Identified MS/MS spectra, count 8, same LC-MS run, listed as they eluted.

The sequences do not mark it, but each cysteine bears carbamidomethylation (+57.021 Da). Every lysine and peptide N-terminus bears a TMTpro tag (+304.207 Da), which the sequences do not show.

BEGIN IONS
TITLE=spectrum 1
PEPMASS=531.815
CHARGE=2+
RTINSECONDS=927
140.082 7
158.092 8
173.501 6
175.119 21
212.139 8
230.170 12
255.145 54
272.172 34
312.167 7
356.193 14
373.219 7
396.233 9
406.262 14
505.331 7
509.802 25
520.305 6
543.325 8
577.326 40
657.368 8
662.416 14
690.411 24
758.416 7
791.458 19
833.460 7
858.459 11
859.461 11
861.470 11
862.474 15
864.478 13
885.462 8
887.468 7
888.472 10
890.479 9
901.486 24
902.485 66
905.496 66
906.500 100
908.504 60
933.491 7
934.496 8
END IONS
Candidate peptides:
* TNGITPR 99%
Modifications: only the fixed ones | Chemical formula: C39[13C]7H80N12[15N]2O14 | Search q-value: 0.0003 | Observed mass: 1061.615 Da
Fragment matches: y1+ (175.119) | y2+ (272.172) | y3+ (373.219) | y5+ (543.325) | y6+ (657.368) | b1+ (406.262) | b2+ (520.305) | b3+ (577.326) | b4+ (690.411) | b5+ (791.458) | y1-NH3+ (158.092) | y2-NH3+ (255.145) | y3-NH3+ (356.193) | a4+ (662.416)

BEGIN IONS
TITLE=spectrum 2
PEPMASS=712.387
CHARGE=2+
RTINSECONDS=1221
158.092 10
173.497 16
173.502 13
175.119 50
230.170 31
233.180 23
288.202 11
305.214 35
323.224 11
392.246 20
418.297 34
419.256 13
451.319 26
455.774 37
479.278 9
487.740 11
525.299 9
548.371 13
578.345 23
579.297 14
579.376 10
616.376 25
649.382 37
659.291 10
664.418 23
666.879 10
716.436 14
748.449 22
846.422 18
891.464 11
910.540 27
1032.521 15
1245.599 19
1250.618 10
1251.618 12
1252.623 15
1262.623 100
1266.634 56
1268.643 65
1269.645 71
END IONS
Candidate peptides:
* SSVAVNNCIR 99%
Modifications: only the fixed ones | Chemical formula: C52[13C]7H103N17[15N]2O19S | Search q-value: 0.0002 | Observed mass: 1422.759 Da
Fragment matches: y1+ (175.119) | y2+ (288.202) | y7+ (846.422) | y9+ (1032.521) | b1+ (392.246) | b2+ (479.278) | b3+ (578.345) | b4+ (649.382) | b5+ (748.449) | y1-NH3+ (158.092) | y5-NH3+ (659.291) | cleaved tag (305.214)

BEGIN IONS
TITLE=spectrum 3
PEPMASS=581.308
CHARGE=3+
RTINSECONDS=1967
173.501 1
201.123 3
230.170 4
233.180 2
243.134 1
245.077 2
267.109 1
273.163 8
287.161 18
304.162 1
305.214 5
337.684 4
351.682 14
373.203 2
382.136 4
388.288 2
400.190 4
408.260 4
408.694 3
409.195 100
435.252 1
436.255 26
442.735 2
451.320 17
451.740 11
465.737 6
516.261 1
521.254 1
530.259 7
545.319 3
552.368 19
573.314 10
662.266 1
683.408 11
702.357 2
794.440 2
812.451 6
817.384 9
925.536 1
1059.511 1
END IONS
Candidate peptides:
* MHEDIEMTK 99%
Modifications: only the fixed ones | Chemical formula: C62[13C]14H126N14[15N]4O23S2 | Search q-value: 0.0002 | Observed mass: 1740.902 Da
Fragment matches: y1+ (451.320) | y2+ (552.368) | y3+ (683.408) | y4+ (812.451) | y5+ (925.536) | b1+ (436.255) | b2+ (573.314) | b2++ (287.161) | b3+ (702.357) | b3++ (351.682) | b4+ (817.384) | b4++ (409.195) | b5++ (465.737) | b6+ (1059.511) | b6++ (530.259) | y4-H2O+ (794.440) | b4-H2O++ (400.190) | b6-H2O++ (521.254) | a1+ (408.260) | a2+ (545.319) | int(IE) (243.134) | int(ED) (245.077) | int(HE) (267.109) | int(HED) (382.136) | cleaved tag (305.214)

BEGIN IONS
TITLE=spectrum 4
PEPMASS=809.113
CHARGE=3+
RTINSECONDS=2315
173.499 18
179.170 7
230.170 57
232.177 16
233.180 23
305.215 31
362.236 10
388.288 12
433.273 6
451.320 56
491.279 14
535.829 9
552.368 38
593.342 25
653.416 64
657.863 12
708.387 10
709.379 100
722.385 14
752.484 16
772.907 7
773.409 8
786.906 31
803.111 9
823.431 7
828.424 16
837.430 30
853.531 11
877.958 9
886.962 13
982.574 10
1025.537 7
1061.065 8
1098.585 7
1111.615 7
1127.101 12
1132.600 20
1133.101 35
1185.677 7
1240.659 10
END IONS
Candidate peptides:
* GEFKDEEETVTTK 99%
Modifications: only the fixed ones | Chemical formula: C88[13C]21H176N18[15N]6O36 | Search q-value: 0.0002 | Observed mass: 2424.317 Da
Fragment matches: y1+ (451.320) | y2+ (552.368) | y3+ (653.416) | y4+ (752.484) | y5+ (853.531) | y6+ (982.574) | y7+ (1111.615) | y8+ (1240.659) | b1+ (362.236) | b2+ (491.279) | b4++ (535.829) | b5+ (1185.677) | b5++ (593.342) | b6++ (657.863) | b7++ (722.385) | b8++ (786.906) | b9++ (837.430) | b10++ (886.962) | b9-H2O++ (828.424) | b10-H2O++ (877.958) | prec-H2O+++ (803.111) | cleaved tag (305.215)

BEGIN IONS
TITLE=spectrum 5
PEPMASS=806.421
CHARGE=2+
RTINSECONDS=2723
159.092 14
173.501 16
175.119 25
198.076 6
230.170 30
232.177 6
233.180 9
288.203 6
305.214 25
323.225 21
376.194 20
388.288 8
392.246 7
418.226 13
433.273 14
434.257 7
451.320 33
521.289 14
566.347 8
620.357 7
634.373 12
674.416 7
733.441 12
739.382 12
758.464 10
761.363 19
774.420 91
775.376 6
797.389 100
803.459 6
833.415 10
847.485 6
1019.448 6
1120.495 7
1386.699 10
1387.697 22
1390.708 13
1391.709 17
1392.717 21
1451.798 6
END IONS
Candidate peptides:
* SEIVNM[Oxidation]LEGSGR 90%
Modifications: oxidation on M6 | Chemical formula: C60[13C]7H115N17[15N]2O24S | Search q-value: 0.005 | Observed mass: 1610.827 Da
Fragment matches: y1+ (175.119) | y4+ (376.194) | b1+ (392.246) | b2+ (521.289) | b3+ (634.373) | b4+ (733.441) | b5+ (847.485) | prec-CH4SO++ (774.420) | cleaved tag (305.214)

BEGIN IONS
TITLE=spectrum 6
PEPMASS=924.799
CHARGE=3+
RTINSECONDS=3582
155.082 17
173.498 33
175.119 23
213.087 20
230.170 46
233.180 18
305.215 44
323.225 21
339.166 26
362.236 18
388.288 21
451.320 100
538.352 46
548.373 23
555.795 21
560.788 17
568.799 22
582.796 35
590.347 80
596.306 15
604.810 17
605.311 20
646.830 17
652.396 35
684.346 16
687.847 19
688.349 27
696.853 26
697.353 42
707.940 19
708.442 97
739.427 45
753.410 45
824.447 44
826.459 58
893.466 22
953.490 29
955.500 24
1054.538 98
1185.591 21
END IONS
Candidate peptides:
* GLDYAEM[Oxidation]TATTLETESSNSK 98%
Modifications: oxidation on M7 | Chemical formula: C104[13C]14H192N24[15N]4O45S | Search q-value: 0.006 | Observed mass: 2771.375 Da
Fragment matches: y1+ (451.320) | y2+ (538.352) | y3+ (652.396) | y4+ (739.427) | y5+ (826.459) | y6+ (955.500) | y8+ (1185.591) | b1+ (362.236) | b3+ (590.347) | b4+ (753.410) | b5+ (824.447) | b6+ (953.490) | cleaved tag (305.215)

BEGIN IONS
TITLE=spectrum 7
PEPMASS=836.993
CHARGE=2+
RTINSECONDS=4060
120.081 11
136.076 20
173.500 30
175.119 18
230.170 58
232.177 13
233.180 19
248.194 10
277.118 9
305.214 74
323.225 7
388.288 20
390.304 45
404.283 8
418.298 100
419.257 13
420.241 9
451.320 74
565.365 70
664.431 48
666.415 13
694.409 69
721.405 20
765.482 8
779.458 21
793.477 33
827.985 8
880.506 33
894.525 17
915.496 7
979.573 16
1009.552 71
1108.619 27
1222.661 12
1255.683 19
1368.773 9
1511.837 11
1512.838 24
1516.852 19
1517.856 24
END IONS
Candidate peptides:
* LFEVTDVNK 99%
Modifications: only the fixed ones | Chemical formula: C64[13C]14H127N13[15N]4O22 | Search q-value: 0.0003 | Observed mass: 1671.971 Da
Fragment matches: y1+ (451.320) | y3+ (664.431) | y4+ (779.458) | y5+ (880.506) | y6+ (979.573) | y8+ (1255.683) | b1+ (418.298) | b2+ (565.365) | b3+ (694.409) | b4+ (793.477) | b5+ (894.525) | b6+ (1009.552) | b7+ (1108.619) | b8+ (1222.661) | a1+ (390.304) | a3+ (666.415) | a4+ (765.482) | prec-H2O++ (827.985) | int(FE) (277.118) | immonium F (120.081) | cleaved tag (305.214)

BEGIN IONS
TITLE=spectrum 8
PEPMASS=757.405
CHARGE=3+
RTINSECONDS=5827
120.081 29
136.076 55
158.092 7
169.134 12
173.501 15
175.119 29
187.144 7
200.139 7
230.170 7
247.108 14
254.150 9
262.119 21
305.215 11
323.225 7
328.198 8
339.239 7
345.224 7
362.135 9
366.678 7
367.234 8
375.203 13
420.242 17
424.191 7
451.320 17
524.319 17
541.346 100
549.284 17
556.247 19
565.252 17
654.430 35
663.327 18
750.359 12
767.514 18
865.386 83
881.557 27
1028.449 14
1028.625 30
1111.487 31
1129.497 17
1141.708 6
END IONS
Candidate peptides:
* DENSDYTLFNLIPVGLR 99%
Modifications: only the fixed ones | Chemical formula: C96[13C]7H161N23[15N]2O32 | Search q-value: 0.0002 | Observed mass: 2269.193 Da
Fragment matches: y1+ (175.119) | y3+ (345.224) | y5+ (541.346) | y6+ (654.430) | y7+ (767.514) | y8+ (881.557) | y9+ (1028.625) | y10+ (1141.708) | b1+ (420.242) | b2+ (549.284) | b3+ (663.327) | b4+ (750.359) | b5+ (865.386) | b6+ (1028.449) | b7+ (1129.497) | y1-NH3+ (158.092) | y3-NH3+ (328.198) | y5-NH3+ (524.319) | b7-H2O+ (1111.487) | int(PVG) (254.150) | int(FN) (262.119) | int(IPVG) (367.234) | int(LFN) (375.203) | immonium F (120.081) | immonium Y (136.076) | cleaved tag (305.215)

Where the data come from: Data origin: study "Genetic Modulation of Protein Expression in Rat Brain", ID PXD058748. The analysed material came from Rattus norvegicus. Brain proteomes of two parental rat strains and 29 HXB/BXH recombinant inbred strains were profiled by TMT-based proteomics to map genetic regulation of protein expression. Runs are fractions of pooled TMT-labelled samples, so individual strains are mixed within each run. Experimental condition: material: whole brain. Cleavage enzyme: trypsin. Peptides were fragmented with HCD and the spectra were recorded on Orbitrap Fusion.